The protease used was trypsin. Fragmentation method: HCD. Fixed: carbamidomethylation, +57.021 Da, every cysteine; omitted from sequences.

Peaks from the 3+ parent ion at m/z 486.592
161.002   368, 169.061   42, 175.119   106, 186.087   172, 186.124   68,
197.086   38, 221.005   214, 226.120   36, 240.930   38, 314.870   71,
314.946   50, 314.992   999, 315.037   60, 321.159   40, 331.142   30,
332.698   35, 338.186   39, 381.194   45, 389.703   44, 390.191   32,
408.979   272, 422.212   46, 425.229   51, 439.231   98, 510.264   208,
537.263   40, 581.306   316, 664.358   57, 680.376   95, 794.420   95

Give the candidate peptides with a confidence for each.
ANVHNKNVAATYR 99%

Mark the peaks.
b2-17: 169.06
y1: 175.12
b2: 186.09
y2-17: 321.16
y2: 338.19
b7-17^2: 381.19
b7^2: 389.70
b4: 422.21
y3: 439.23
y4: 510.26
y5: 581.31
b6: 664.36
y6: 680.38
y7: 794.42

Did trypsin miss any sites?
1, namely after K6.

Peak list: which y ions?
y1, y2, y3, y4, y5, y6 and y7.